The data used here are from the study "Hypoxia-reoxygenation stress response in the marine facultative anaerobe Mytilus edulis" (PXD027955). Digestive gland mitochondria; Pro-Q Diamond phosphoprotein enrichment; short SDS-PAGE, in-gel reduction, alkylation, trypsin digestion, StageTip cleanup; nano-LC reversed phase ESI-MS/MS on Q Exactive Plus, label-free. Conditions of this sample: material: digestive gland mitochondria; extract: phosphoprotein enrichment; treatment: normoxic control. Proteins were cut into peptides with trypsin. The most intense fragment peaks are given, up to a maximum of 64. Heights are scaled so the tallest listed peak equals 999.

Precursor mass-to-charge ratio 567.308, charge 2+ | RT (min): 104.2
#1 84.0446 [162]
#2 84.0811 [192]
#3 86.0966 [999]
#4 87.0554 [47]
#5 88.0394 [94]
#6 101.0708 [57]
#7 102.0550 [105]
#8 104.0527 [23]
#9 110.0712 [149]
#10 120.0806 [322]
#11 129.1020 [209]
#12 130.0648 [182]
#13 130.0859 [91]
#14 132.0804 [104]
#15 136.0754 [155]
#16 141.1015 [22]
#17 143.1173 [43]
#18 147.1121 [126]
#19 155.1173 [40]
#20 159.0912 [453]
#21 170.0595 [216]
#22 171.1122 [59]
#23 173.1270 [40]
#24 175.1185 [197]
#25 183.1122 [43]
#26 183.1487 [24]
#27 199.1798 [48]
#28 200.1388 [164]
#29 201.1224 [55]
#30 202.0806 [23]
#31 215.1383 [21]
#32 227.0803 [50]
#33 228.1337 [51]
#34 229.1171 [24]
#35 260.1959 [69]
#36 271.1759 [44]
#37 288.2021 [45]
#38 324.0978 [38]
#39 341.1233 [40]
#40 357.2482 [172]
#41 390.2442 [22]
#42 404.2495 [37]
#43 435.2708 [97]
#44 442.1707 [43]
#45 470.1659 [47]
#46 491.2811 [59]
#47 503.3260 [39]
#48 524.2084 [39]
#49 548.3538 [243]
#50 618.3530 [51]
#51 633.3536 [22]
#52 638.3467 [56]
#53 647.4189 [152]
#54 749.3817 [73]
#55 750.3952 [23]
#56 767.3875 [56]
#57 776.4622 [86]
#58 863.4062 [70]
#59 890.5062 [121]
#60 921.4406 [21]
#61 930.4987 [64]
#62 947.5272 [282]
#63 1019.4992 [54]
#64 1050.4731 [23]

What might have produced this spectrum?
WGNEVLFLR
Match confidence: 0.99

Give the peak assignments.
175.12 y1, 288.20 y2, 435.27 y3, 548.35 y4, 647.42 y5, 776.46 y6, 890.51 y7, 947.53 y8, 271.18 y2-NH3, 930.50 y8-NH3, 341.12 b3-NH3, 470.17 b4-NH3, 201.12 EV-CO internal, 229.12 EV internal, 84.04 E-H2O immonium, 86.10 L/I immonium, 87.06 N immonium, 102.06 E immonium, 120.08 F immonium, 159.09 W immonium
Probably mixed in: NIQAEEM(+15.99)VEFSSGLK [z=3] - 147.11 y1, 228.13 b2, 260.20 y2, 404.25 y4, 491.28 y5, 638.35 y6, 767.39 y7